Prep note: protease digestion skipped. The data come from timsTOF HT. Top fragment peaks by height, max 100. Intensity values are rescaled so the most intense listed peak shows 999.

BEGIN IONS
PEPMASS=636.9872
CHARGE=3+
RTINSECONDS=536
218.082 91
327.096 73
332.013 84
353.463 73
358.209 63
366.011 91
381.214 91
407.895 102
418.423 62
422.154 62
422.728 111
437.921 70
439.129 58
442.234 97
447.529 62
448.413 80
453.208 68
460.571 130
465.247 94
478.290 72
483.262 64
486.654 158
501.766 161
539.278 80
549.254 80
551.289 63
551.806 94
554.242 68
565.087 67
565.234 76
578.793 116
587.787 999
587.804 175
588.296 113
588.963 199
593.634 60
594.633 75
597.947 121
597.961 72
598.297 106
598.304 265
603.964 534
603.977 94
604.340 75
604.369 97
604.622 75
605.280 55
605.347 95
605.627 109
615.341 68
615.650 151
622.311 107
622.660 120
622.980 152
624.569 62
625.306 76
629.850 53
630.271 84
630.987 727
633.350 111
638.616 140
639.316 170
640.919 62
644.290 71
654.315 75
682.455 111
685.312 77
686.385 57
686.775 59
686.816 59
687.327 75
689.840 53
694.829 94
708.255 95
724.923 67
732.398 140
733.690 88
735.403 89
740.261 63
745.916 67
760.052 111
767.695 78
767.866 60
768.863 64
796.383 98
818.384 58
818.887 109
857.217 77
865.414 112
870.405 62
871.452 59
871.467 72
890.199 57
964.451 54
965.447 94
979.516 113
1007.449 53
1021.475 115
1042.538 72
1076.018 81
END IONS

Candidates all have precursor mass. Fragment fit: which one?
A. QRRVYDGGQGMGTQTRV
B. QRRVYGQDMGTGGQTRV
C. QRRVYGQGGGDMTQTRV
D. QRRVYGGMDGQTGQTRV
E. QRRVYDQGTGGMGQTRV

Answer C: QRRVYGQGGGDMTQTRV. Matching the b and y ions to the spectrum gives 4 for A, 4 for B, 8 for C, 3 for D and 3 for E.

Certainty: near certain, 99%
Assigned peaks: {"y5+": 604.34, "y9+": 964.45, "y10+": 1021.48, "y13++": 685.31, "b9++": 501.77, "b11++": 587.79, "b14++": 767.87, "b15++": 818.38, "y3-NH3+": 358.21, "b7-NH3+": 871.45, "b13-H2O++": 694.83, "precursor-H2O+++": 630.99, "b15++ 13C": 818.89}